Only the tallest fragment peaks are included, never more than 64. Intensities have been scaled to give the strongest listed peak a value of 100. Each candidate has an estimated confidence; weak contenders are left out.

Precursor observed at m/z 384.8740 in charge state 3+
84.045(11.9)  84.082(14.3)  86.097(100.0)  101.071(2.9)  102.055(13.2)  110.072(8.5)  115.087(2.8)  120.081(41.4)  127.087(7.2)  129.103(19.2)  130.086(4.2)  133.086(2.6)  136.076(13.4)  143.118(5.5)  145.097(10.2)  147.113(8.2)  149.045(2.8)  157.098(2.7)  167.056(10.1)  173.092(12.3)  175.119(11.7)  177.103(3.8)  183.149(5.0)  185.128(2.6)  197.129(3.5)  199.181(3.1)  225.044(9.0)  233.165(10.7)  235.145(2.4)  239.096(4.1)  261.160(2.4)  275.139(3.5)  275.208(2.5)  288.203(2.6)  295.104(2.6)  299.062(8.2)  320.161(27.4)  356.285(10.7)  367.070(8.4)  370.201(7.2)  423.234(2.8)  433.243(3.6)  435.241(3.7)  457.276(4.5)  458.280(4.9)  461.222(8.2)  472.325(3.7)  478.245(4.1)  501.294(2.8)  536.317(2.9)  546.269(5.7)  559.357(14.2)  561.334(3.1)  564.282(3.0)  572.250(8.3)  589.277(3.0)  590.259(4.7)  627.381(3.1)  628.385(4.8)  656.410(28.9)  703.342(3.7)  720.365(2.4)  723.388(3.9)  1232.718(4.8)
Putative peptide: no peptide assigned
Measured neutral mass: 1151.600 Da

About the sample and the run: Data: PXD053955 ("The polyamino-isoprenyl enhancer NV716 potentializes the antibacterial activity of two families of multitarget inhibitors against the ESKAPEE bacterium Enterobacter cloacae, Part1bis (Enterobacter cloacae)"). The sample material stems from Enterobacter cloacae. The sample: strain: ATCC 23355; material: cell lysate; extract: streptavidin enrichment of click-labelled proteins. The proteins had been digested by trypsin. Instrument of acquisition: Q Exactive Plus. These are deconvoluted peaks, so an ion of higher charge, the precursor included, can appear at its 1+ m/z.